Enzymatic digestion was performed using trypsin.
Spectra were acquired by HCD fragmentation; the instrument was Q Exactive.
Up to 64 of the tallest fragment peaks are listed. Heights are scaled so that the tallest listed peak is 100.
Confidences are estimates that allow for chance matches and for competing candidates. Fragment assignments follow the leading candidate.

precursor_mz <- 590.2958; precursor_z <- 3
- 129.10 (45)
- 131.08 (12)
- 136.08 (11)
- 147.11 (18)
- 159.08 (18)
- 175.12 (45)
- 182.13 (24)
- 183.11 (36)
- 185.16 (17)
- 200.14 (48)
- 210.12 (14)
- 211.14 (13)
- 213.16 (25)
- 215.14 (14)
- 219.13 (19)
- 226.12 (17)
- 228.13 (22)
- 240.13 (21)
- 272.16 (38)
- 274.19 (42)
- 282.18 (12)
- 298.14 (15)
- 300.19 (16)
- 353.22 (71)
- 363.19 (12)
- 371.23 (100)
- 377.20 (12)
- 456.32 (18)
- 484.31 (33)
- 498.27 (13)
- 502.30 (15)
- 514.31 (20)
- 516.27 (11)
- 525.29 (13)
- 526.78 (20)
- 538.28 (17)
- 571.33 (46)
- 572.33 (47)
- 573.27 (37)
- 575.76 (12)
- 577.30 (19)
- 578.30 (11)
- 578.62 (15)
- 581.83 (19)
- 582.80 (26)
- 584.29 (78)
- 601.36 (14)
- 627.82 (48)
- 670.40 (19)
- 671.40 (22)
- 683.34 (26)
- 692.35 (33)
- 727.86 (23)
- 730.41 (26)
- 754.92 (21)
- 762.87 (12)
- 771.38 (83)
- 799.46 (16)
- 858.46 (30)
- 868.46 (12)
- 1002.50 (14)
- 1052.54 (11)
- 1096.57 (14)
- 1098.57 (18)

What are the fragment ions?
771.38 y14++, 584.29 precursor-H2O+++, 200.14 a2, 627.82 y11++, 175.12 y1, 274.19 y2, 692.35 y12++, 858.46 y7, 683.34 y12-H2O++, 730.41 y6, 727.86 y13++, 228.13 b2, 526.78 y9++, 577.30 y10++, 502.30 y4, 298.14 b3-NH3, 210.12 b2-H2O, 601.36 y5, 498.27 y8++, 575.76 b11-H2O++, 762.87 y14-NH3++, 1052.54 y9

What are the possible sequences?
#1 QVSAETTGHQEVVEVR (99%)

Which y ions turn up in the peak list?
y1, y2, y4, y5, y6, y7, y8, y9, y10, y11, y12, y13 and y14.

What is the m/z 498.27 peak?
At m/z 498.27: y8++, corresponding to the last 8 residues (HQEVVEVR), charge 2+.

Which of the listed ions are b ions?
b2.

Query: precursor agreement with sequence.
The error is -5.4 ppm, given a calculated m/z of 590.2990.